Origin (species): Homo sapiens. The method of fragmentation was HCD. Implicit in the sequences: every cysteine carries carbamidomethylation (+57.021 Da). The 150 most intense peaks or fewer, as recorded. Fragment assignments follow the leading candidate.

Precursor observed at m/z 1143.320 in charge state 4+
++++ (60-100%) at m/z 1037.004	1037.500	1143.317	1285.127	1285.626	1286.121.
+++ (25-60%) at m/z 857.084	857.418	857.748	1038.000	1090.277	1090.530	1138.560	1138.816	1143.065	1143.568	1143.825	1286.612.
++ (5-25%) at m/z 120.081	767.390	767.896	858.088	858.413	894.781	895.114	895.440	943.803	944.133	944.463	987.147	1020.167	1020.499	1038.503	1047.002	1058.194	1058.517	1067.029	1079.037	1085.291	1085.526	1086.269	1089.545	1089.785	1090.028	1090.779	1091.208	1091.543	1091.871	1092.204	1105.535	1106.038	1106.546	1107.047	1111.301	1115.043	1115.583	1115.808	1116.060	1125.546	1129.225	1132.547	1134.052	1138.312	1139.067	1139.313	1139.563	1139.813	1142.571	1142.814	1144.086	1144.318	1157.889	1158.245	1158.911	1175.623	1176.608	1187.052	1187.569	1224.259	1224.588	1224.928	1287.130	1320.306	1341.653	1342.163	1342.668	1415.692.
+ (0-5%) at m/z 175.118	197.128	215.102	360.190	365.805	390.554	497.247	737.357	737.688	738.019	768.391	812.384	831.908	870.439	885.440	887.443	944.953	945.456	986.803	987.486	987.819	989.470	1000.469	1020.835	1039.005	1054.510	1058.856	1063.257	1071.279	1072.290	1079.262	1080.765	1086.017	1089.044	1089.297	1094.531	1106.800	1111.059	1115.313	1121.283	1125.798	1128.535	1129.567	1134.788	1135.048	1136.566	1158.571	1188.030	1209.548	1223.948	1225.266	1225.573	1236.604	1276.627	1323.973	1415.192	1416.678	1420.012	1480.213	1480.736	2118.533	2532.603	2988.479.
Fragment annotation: y1 +R 175.118; y10 1175.623; y13^2 +SRD 767.390; y14^2 +E 831.908; y16^2 +PE 944.953; y18^2 +PS 1037.004; y19^2 +H 1105.535; y19^3 737.357; y20^2 +Y 1187.052; y21^2 +V 1236.604; y22^2 +P 1285.127; y22^3 857.084; y23^3 +L 894.781; y24^2 +F 1415.192; y24^3 943.803; y25^3 +E 986.803; y27^3 +DV 1058.194; y28^3 +V 1091.208; y30^3 +SI 1157.889; b23^2 1341.653; b29^3 1132.547; y15-H2O^2 887.443; y22-NH3^2 1276.627; precursor-H2O^4 1138.816; precursor^4 1143.317; PV internal 197.128; VD internal 215.102; PVY internal 360.190; PVYH internal 497.247; imm. F 120.081; y19^3 iso1 737.688; y19^3 iso2 738.019; y13^2 iso1 767.896; y13^2 iso2 768.391; y22^3 iso1 857.418; y22^3 iso2 857.748; y22^3 iso3 858.088; y23^3 iso1 895.114; y24^3 iso1 944.133; y24^3 iso2 944.463; y16^2 iso1 945.456; y18^2 iso1 1037.500; y18^2 iso2 1038.000; y18^2 iso3 1038.503; y28^3 iso1 1091.543; y28^3 iso2 1091.871; y28^3 iso3 1092.204; y19^2 iso1 1106.038; y19^2 iso2 1106.546; y19^2 iso3 1107.047; precursor-H2O^4 iso1 1139.067; precursor-H2O^4 iso2 1139.313; precursor-H2O^4 iso3 1139.563; precursor^4 iso1 1143.568; precursor^4 iso2 1143.825; precursor^4 iso3 1144.086; y22^2 iso1 1285.626; y22^2 iso2 1286.121; y22^2 iso3 1286.612; b23^2 iso1 1342.163; b23^2 iso2 1342.668; y24^2 iso1 1415.692
Best hit: [Acetyl]-LWLTASQPCSIVDVEFLPVYHPSPEESRDPTLYANNVQR
Chance of being right: 90%
Elemental formula: C205H309N53O64S
Calculated mass: 4569.2275 Da
Explained intensity: 65%
Backbone bonds with an ion: 16 of 38
Taxon: Homo sapiens
Observed mass: 4569.251 Da